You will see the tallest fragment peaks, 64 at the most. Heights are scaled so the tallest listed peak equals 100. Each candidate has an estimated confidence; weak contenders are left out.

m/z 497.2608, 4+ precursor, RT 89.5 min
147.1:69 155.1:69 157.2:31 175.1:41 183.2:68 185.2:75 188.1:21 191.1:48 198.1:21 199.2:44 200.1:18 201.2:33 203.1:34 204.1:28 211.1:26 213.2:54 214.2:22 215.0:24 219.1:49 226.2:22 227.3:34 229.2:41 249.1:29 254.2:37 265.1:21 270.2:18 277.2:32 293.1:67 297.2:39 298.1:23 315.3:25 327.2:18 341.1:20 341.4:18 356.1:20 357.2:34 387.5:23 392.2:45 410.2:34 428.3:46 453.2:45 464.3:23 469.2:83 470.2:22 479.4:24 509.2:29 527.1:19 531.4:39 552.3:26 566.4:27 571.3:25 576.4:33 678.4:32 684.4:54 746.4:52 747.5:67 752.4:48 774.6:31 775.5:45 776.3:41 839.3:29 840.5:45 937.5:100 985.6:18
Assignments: 147.1: y1, 185.2: a2, 204.1: y2, 213.2: b2, 327.2: b3, 341.1: y3, 357.2: y10(3+), 428.3: b4, 469.2: y9(2+), 571.3: y5, 684.4: y6, 840.5: y8, 937.5: y9
Plausible peptides: {"LVNTVYEVMPGVLTEHGK": 0.99}
Mods: none; Molecular formula: C89H144N22O27S; Precursor mass error: -7.6 ppm; Share of listed intensity explained: 27%; Cleavages seen: 11 of 17; Protein match: Citrate synthase (AB1Y20_017497, A0AB34JKF2); Organism: Prymnesium parvum; Neutral mass: 1985.014 Da; Order not shown by the fragments: L1-V2, V5-V8, G11-V12, T14-E15

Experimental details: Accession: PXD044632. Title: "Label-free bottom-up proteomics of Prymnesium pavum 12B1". Taxonomy: Prymnesium parvum. Conditions of this sample: strain: 12B1; material: lyophilized cell pellet; extract: tryptic peptides (urea/SDS lysate). Protease used: trypsin. Acquisition: HCD on Orbitrap Fusion. Low-resolution MS/MS; allow 0.5 m/z on fragment masses.